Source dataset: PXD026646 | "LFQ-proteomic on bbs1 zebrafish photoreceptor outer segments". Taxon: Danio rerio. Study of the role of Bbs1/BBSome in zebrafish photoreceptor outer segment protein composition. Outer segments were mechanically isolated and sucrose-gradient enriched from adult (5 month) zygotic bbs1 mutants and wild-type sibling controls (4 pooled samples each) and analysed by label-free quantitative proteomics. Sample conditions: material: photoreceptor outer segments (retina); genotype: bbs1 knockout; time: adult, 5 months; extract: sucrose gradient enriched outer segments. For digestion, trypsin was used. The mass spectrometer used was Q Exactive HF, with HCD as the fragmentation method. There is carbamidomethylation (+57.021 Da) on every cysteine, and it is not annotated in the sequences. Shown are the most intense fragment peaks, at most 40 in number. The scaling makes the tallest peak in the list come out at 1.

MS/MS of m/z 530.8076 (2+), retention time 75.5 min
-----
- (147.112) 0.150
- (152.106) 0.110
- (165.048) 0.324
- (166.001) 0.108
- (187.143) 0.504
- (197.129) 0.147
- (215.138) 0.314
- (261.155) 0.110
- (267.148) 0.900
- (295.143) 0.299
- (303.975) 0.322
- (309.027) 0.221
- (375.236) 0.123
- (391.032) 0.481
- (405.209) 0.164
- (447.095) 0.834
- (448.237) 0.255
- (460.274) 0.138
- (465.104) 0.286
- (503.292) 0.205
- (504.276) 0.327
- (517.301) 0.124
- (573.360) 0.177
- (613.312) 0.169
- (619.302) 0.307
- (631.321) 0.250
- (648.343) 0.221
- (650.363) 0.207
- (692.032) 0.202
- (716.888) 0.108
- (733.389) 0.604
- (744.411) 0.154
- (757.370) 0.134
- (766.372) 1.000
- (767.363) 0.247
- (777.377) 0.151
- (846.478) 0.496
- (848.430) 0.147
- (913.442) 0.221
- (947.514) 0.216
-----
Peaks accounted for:
ion	m/z
y6	733.389
a2	187.143
y7	846.478
b2	215.138
y8	947.514
y5	573.360
y1	147.112
b2-18	197.129
y4	460.274
Match: LTICILEAK, near certain, 99%
Modifications: only the fixed ones | Molecular formula: C47H85N11O14S | Monoisotopic mass: 1059.5998 Da | Bonds covered: 6 of 8
Looks chimeric with: FFFDVGSNK (2+, m/z 530.76): y2 261.155, b2 295.143, y4 405.209, y5 504.276, y6 619.302, y7 766.372, y8 913.442